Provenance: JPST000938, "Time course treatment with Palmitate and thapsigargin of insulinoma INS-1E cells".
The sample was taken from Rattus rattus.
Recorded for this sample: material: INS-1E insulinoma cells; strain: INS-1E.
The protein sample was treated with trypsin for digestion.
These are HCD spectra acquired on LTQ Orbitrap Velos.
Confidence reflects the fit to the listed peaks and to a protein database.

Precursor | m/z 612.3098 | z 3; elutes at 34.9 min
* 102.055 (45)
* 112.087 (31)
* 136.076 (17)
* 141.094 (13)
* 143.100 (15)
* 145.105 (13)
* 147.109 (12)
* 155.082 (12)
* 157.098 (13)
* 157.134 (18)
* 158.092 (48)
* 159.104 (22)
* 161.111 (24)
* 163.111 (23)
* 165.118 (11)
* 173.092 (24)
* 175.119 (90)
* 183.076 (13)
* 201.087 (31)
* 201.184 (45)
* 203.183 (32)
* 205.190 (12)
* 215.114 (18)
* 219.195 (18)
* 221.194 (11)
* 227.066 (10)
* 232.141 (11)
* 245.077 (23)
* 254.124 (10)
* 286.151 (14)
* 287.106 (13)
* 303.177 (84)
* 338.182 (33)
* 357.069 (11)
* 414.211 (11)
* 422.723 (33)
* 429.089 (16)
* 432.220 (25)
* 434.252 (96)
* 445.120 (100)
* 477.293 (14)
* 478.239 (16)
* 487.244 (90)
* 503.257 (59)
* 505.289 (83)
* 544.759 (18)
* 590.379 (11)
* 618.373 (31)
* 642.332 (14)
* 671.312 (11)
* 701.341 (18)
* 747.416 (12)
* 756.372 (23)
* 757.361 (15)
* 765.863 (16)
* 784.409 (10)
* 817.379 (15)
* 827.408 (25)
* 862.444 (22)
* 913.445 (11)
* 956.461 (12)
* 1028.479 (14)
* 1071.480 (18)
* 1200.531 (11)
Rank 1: [iTRAQ8plex]-EALEDEANRAEAGR, probability 99%
Molecular formula: C67[13C]7H123N24[15N]O29; Precursor mass error: -2.6 ppm; Matched intensity: 65%; Backbone bonds with an ion: 11 of 13; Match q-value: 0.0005; Measured neutral mass: 1833.908 Da
Identified fragments: 175.12 = y1 +R, 232.14 = y2 +G, 303.18 = y3 +A, 432.22 = y4 +E, 503.26 = y5 +A, 422.72 = y8^2+ +ANR, 487.24 = y9^2+ +E, 544.76 = y10^2+ +D, 701.34 = y13^2+ +ALE, 434.25 = b1 +[iTRAQ8plex]-E, 505.29 = b2 +A, 618.37 = b3 +L, 747.42 = b4 +E, 862.44 = b5 +D, 158.09 = y1-NH3, 215.11 = y2-NH3, 286.15 = y3-NH3, 414.21 = y4-H2O, 642.33 = y6-NH3, 756.37 = y7-NH3, 827.41 = y8-NH3, 956.46 = y9-NH3, 478.24 = y9-H2O^2+, 1071.48 = y10-NH3, 1200.53 = y11-NH3, 477.29 = a2, 590.38 = a3, 173.09 = internal EA-CO, 183.08 = internal EA-H2O, 201.09 = internal EA, 227.07 = internal ED-H2O, 245.08 = internal ED, 102.06 = imm. E, 112.09 = imm. R-NH3